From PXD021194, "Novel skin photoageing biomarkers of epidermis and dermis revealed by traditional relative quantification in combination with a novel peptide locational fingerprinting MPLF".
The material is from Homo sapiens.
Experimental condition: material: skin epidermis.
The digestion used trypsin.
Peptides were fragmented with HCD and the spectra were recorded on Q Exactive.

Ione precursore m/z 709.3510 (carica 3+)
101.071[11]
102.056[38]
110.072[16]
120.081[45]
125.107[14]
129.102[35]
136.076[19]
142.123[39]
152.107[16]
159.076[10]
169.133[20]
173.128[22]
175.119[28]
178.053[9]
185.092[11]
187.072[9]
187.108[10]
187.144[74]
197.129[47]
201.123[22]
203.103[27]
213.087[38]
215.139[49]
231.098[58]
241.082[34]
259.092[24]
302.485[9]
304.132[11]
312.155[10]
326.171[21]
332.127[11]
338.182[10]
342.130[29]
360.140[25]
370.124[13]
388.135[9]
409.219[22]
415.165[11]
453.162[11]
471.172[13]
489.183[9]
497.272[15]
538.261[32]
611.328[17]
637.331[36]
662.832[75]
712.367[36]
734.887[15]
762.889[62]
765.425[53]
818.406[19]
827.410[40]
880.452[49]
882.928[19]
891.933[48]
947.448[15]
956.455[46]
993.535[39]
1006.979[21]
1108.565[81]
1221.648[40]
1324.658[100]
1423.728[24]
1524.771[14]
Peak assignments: 102.056 imm E; 136.076 imm Y; 173.128 internal TV-CO; 175.119 y1; 187.144 a2; 197.129 b2-H2O; 201.123 internal TV; 203.103 internal TE-CO; 213.087 internal TE-H2O; 215.139 b2; 231.098 internal TE; 241.082 internal EE-H2O; 259.092 internal EE; 304.132 internal TVC; 326.171 b3-H2O; 332.127 internal CLD; 338.182 y2; 342.130 internal TEE-H2O; 360.140 internal TEE; 370.124 internal EEE-H2O; 388.135 internal EEE; 409.219 y3; 489.183 internal TEEE; 497.272 y8^2+; 538.261 y4; 611.328 y10^2+; 637.331 y5; 662.832 y11^2+; 712.367 y12^2+; 762.889 y13^2+; 765.425 y6; 818.406 y14-H2O^2+; 827.410 y14^2+; 880.452 y7; 882.928 y15-H2O^2+; 891.933 y15^2+; 947.448 y16-H2O^2+; 956.455 y16^2+; 993.535 y8; 1006.979 y17^2+; 1108.565 y9; 1221.648 y10; 1324.658 y11; 1423.728 y12; 1524.771 y13
Best match: LTEEETVCLDLDKVEAYR, confident
Modified residues: none
Elemental formula: C91H148N22O34S
Backbone bonds with an ion: 17 of 17
Organism: Homo sapiens
Measured neutral mass: 2125.031 Da
Residues whose order the peaks leave open: none